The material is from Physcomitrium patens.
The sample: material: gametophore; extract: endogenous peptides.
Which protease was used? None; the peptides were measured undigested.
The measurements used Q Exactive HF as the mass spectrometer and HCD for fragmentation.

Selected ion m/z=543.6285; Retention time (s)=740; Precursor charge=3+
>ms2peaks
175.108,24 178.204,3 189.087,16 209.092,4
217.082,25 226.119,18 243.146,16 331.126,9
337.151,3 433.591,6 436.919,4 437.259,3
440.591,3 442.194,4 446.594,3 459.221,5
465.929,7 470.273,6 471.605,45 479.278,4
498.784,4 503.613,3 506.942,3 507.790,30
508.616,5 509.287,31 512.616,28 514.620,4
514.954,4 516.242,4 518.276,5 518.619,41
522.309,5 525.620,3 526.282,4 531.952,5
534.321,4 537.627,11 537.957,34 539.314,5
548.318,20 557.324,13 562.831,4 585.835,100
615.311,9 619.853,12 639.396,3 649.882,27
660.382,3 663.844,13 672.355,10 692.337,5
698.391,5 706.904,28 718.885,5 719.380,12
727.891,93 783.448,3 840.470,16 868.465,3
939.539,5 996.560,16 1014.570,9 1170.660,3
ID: SENKGVGGSGPRVTKVG
Est. probability: 99%
Modifications: none
Formula: C67H117N23O24
Theoretical neutral mass: 1627.8642 Da
Precursor mass error: -0.3 ppm
Matched intensity: 71%
Bonds covered: 9 of 16
From protein: Inhibitor I9 domain-containing protein (LOC112275146, A0A2K1IN07)
Location: 136-152
Species: Physcomitrium patens
Measured neutral mass: 1627.864 Da
Order not shown by the fragments: G8-T14, V16-G17
Fragment ions: y_2 175.108, a_2 189.087, b_2 217.082, NK internal 243.146, b_3 331.126, y_14+++ 433.591, b_4-NH3 442.194, b_4 459.221, y_10-H2O++ 470.273, y_15+++ 471.605, y_10++ 479.278, y_11-H2O++ 498.784, y_11++ 507.790, y_16+++ 514.620, y_16+++ isotope 514.954, b_5 516.242, precursor-H2O+++ 537.627, precursor-NH3+++ 537.957, y_12-H2O++ 548.318, y_12++ 557.324, y_13++ 585.835, b_6 615.311, y_14++ 649.882, b_14++ 663.844, y_15-NH3++ 698.391, y_15++ 706.904, b_15-H2O++ 718.885, b_15-NH3++ 719.380, b_15++ 727.891, y_10-H2O 939.539, y_11-H2O 996.560, y_11 1014.570, y_13 1170.660